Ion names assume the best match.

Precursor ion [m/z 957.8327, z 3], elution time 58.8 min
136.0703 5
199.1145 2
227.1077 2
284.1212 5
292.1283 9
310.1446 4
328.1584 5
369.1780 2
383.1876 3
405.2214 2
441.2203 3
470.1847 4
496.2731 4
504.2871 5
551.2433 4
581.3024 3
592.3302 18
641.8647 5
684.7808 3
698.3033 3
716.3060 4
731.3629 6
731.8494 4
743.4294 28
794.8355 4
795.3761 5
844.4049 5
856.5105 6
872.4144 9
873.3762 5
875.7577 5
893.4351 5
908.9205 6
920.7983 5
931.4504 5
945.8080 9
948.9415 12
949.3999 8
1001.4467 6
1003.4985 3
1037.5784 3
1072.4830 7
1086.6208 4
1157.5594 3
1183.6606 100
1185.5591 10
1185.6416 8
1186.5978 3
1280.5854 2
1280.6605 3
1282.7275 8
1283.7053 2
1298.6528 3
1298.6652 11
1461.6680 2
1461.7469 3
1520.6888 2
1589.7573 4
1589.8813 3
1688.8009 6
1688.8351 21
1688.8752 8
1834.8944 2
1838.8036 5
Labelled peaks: 1183.66 is y11; 743.43 is y7; 1688.84 is b16; 592.33 is y11(2+); 1185.56 is b12; 872.41 is b9; 292.13 is internal YQ; 1282.73 is y12; 1072.48 is b11; 1001.45 is b10; 856.51 is y8; 641.86 is y12(2+); 844.40 is a9; 470.18 is b5-18; 496.27 is internal PADVL; 716.31 is b7; 1086.62 is y10; 1589.76 is b15; 698.30 is b7-18; 1298.65 is b13; 1280.66 is b13-18
ID: EGVDSVEGVEAILYQVPETLPADVLTK (strong, 90%)
Mass error: -1.3 ppm
Bonds covered: 11 of 26
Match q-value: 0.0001

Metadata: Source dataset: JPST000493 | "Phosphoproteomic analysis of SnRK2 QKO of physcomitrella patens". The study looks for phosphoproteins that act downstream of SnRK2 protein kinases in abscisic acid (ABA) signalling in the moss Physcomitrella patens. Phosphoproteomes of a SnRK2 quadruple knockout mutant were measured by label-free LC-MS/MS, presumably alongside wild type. Experimental condition: organism: Physcomitrella patens. Digestion enzyme: trypsin. Spectrometer: TripleTOF 5600.